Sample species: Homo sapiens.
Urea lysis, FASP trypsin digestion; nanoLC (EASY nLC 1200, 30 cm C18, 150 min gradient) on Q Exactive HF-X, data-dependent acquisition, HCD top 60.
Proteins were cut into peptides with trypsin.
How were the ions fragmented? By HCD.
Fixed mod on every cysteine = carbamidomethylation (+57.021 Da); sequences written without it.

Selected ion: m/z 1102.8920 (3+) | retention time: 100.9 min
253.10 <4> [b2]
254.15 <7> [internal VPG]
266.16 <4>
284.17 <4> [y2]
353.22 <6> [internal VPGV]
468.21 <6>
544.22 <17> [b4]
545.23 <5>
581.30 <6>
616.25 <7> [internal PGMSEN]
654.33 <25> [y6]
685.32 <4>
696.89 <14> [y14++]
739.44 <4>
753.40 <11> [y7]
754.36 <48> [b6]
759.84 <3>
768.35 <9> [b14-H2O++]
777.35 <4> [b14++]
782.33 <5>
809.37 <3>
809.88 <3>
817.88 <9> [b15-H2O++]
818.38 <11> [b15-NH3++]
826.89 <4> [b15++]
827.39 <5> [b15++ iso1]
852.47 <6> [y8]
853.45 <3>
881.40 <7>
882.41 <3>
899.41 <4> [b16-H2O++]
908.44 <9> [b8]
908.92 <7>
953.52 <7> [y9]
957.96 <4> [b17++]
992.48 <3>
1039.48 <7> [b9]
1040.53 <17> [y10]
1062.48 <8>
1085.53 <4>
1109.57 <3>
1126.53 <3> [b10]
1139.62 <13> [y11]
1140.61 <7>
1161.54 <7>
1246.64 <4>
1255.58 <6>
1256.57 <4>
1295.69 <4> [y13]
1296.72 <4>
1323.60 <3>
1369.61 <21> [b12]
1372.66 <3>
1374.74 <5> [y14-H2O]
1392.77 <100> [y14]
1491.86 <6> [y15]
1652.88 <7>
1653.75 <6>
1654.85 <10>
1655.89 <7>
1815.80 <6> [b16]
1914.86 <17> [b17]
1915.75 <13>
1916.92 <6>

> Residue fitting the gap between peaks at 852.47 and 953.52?
The difference is 101.05, which corresponds to threonine (T), residue mass 101.05.

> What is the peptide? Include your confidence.
HDYQPLPGMSENPSVYVPGVVSTVVPDSAHK (secure)

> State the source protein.
Splicing factor U2AF 65 kDa subunit (U2AF2, P26368), residues 230 to 260.